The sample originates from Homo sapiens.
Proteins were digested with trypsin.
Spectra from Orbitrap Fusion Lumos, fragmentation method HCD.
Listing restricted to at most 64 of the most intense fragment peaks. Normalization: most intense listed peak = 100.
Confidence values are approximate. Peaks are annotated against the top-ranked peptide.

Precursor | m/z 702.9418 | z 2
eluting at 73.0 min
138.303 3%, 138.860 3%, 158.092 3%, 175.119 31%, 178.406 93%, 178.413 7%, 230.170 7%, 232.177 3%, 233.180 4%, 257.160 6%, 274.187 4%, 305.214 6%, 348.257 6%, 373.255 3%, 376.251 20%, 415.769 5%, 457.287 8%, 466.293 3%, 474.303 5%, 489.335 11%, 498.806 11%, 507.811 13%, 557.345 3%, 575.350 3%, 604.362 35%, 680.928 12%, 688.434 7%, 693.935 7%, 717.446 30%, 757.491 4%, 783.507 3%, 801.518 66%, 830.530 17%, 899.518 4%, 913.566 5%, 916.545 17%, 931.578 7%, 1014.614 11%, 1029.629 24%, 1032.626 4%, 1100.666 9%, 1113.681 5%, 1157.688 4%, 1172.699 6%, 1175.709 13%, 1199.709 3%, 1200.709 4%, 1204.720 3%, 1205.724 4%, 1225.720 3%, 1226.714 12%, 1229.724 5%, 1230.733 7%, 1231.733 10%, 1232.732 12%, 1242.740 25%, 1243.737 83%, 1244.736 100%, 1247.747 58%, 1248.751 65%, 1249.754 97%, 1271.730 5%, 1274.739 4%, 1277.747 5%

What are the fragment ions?
175.119 (y1 +R), 274.187 (y2 +V), 373.255 (y3 +V), 474.303 (y4 +T), 575.350 (y5 +T), 688.434 (y6 +L), 801.518 (y7 +I), 916.545 (y8 +D), 1029.629 (y9 +I), 376.251 (b1 +[TMTpro]-A), 489.335 (b2 +I), 604.362 (b3 +D), 717.446 (b4 +I), 830.530 (b5 +L), 931.578 (b6 +T), 1032.626 (b7 +T), 158.092 (y1-NH3), 257.160 (y2-NH3), 557.345 (y5-H2O), 783.507 (y7-H2O), 899.518 (y8-NH3), 913.566 (b6-H2O), 1014.614 (b7-H2O), 1113.681 (b8-H2O), 348.257 (a1), 693.935 (precursor-H2O++), 305.214 (whole tag)

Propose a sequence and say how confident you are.
[TMTpro]-AIDILTTVVR
Certainty: 0.99